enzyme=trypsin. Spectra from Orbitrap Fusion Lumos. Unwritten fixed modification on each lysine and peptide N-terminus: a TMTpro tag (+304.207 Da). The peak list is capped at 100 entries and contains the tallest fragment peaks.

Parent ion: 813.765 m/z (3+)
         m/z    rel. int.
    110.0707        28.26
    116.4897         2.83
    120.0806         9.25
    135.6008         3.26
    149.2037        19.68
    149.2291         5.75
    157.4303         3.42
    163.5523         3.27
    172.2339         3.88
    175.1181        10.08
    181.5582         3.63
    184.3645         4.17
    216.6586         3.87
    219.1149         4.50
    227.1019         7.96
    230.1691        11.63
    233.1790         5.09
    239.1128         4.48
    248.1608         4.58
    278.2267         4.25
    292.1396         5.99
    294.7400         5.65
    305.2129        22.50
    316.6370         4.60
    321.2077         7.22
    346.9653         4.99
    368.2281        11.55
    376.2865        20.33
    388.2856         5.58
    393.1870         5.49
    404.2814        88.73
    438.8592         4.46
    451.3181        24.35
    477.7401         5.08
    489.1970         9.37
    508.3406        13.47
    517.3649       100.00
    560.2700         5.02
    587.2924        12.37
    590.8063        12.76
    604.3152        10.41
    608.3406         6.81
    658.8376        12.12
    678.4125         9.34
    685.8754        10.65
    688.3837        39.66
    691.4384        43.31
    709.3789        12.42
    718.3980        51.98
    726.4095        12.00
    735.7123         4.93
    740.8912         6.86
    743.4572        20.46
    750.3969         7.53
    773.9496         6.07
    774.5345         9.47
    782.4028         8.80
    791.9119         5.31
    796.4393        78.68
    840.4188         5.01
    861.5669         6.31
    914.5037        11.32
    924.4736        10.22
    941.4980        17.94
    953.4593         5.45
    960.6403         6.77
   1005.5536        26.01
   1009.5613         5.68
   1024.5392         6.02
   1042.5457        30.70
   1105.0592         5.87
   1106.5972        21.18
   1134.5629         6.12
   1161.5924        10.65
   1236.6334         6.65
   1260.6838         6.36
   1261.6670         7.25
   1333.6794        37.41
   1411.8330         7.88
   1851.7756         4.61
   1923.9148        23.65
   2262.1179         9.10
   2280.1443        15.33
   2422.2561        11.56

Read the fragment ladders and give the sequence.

The precursor appears at m/z 813.765 with charge 3+; its neutral mass is 2438.273 Da.

y ladder (C-terminus first), start = water + proton (19.018):
y1 451.3181: +432.3003 = K(+304.21)
y2 508.3406: +57.0225 = G
y? 726.4095: +218.0689 = possibly A + M(+15.99), or M + S
y? 941.4980: +215.0885 = possibly N + T, or Q + S
y? 1042.5457: +101.0477 = T
y? 1236.6334: +194.0877 = possibly G + H, or P + P
y? 1333.6794: +97.0460 = P
What remains between the final y ion and the whole peptide (MH+)? 1105.60 = residues not identified by this step

b series (read from the N-terminus; start 1.007, a proton):
b1 404.2814: +403.2741 = V with the terminal +304.21
b2 517.3649: +113.0835 = L/I
b4 743.4572: +226.0923 = possibly E + P
b6 1005.5536: +262.0964 = possibly D + F, or M + M
b7 1106.5972: +101.0436 = T
b9 1260.6838: +154.0866 = possibly G + P

From b 1260.6838, y 1236.6334 and the neutral mass: 57.03 = G
From b 1260.6838, y 1042.5457 and the neutral mass: 137.06 = H

These steps get as far as VL<226.0923><262.0964>TPGHT<215.0885><218.0689>GK, leaving the gaps open. Mass does not tell L from I, so L stands for either.

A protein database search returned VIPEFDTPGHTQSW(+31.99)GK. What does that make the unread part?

PE accounts for the 226.0923 gap (calc. 226.095).
FD accounts for the 262.0964 gap (calc. 262.095).
QS accounts for the 215.0885 gap (calc. 215.091).
W(+31.99) accounts for the 218.0689 gap (calc. 218.069).
The peptide's calculated mass is 2438.273 Da.

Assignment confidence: 90%
Matched peaks:
451.32 y1
508.34 y2
726.41 y3
941.50 y5
1042.55 y6
1236.63 y8
1333.68 y9
404.28 b1
517.36 b2
743.46 b4
1005.55 b6
1106.60 b7
1260.68 b9
709.38 y3-NH3
924.47 y5-NH3
1024.54 y6-H2O
1161.59 y7-H2O
740.89 b11-H2O 2+
376.29 a1
227.10 PE internal
239.11 HT internal
292.14 PGH internal
393.19 TPGH internal
489.20 PEFD internal
110.07 immonium H
120.08 immonium F
305.21 whole tag